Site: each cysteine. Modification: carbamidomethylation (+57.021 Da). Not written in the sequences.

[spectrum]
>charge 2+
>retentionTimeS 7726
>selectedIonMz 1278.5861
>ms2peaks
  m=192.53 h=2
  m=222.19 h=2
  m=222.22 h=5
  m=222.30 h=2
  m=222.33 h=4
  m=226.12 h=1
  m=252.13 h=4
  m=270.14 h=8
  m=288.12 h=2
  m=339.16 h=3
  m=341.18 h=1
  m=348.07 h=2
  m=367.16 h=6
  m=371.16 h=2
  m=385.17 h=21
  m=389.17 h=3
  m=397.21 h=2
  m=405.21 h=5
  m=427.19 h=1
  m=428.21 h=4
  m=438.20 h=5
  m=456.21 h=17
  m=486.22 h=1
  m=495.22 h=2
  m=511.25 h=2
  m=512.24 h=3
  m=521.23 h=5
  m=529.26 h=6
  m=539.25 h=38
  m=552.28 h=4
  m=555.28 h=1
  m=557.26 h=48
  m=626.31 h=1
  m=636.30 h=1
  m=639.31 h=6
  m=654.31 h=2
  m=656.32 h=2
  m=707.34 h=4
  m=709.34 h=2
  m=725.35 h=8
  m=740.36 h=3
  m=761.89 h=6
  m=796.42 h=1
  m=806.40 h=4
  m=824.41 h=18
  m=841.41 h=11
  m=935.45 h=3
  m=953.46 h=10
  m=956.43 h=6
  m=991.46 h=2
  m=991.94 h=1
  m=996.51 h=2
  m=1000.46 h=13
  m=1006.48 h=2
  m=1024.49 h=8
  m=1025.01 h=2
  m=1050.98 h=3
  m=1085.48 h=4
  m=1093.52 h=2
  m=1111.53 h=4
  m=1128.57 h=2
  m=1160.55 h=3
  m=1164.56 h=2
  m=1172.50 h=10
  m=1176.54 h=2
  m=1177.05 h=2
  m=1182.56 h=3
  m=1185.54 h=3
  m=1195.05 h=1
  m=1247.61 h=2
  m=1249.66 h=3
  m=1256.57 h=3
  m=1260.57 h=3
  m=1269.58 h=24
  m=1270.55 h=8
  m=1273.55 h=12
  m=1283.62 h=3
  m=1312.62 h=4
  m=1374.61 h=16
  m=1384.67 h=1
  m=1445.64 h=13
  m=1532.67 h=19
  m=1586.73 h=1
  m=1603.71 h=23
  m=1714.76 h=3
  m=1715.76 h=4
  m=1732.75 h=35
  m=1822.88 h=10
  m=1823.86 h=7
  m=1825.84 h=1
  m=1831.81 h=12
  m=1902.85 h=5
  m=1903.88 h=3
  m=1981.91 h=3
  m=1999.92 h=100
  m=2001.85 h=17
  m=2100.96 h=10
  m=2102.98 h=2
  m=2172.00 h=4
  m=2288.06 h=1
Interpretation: PATDATPAVEASATTSEDTTSFTER
Posterior probability: 99%
Close rivals: -
Modified residues: none
Calculated mass: 2555.1511 Da
Precursor neutral mass: 2555.158 Da
Peptide ends: one end was not made by the enzyme
Identified fragments: {"252.13": "b3-H2O", "270.14": "b3", "288.12": "internal ATD", "341.18": "internal ATPA", "367.16": "b4-H2O", "385.17": "b4", "389.17": "internal TDAT", "397.21": "internal PAVE", "405.21": "y3", "428.21": "a5", "438.20": "b5-H2O", "456.21": "b5", "529.26": "a6", "539.25": "b6-H2O", "552.28": "y4", "555.28": "internal PAVEAS", "557.26": "b6", "636.30": "b7-H2O", "639.31": "y5", "654.31": "b7", "707.34": "b8-H2O", "725.35": "b8", "740.36": "y6", "796.42": "a9", "806.40": "b9-H2O", "824.41": "b9", "841.41": "y7", "935.45": "b10-H2O", "953.46": "b10", "956.43": "y8", "991.46": "y19-H2O++", "991.94": "y19-NH3++", "1000.46": "y19++", "1006.48": "b11-H2O", "1024.49": "b11", "1050.98": "y20++", "1085.48": "y9", "1093.52": "b12-H2O", "1111.53": "b12", "1164.56": "b13-H2O", "1172.50": "y10", "1182.56": "b13", "1185.54": "y23-H2O++", "1269.58": "parent-H2O++", "1273.55": "y11", "1283.62": "b14", "1374.61": "y12", "1384.67": "b15", "1445.64": "y13", "1532.67": "y14", "1603.71": "y15", "1715.76": "b18", "1732.75": "y16", "1831.81": "y17", "1902.85": "y18", "1981.91": "y19-H2O", "1999.92": "y19", "2100.96": "y20", "2172.00": "y21"}

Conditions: Recorded for this sample: organism: Synechococcus; treatment: cyanophage infection. Proteins were proteolysed with trypsin. The fragmentation method was HCD, and the measurements were made on Q Exactive.